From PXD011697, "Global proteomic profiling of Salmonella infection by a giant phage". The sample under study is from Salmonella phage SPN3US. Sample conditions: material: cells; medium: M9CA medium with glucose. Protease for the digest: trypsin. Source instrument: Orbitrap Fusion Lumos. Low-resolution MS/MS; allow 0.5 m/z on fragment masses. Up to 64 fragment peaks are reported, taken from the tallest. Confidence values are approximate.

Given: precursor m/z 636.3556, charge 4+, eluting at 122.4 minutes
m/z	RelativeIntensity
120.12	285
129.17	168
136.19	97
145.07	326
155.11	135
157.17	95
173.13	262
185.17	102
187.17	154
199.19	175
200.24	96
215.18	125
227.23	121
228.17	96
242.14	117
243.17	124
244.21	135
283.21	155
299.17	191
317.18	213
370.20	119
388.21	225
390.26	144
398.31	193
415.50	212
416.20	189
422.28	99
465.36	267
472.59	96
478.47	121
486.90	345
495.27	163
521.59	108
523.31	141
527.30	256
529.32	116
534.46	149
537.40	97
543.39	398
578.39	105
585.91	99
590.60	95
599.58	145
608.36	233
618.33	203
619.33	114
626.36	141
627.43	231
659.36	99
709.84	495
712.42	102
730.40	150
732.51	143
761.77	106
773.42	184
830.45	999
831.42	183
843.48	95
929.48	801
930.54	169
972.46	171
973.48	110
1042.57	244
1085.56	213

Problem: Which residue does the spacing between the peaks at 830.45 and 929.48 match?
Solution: Gap 99.03: valine (V), residue mass 99.07.

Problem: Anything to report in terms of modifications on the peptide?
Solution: No.

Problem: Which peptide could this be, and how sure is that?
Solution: ATSGVPGKFQTAIELIVGFVHGSVK (prob. 99%)

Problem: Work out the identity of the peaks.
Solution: 390.26 -> y4; 527.30 -> y5; 626.36 -> y6; 773.42 -> y7; 830.45 -> y8; 929.48 -> y9; 465.36 -> y9++; 1042.57 -> y10; 578.39 -> y11++; 709.84 -> y20+++; 173.13 -> b2; 317.18 -> b4; 416.20 -> b5; 608.36 -> y6-H2O; 155.11 -> b2-H2O; 242.14 -> b3-H2O; 299.17 -> b4-H2O; 495.27 -> b6-H2O; 145.07 -> a2; 388.21 -> a5; 120.12 -> imm F; 831.42 -> y8 isotope; 930.54 -> y9 isotope

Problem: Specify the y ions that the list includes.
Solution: y4, y5, y6, y7, y8, y9, y10, y11 and y20.

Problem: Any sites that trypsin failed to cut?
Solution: It contains 1, located after K8.

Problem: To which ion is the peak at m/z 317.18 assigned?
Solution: m/z: 317.18 | Ion: b4 | Description: the first 4 residues (ATSG), charge 1+

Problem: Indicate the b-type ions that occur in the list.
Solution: b2, b4 and b5.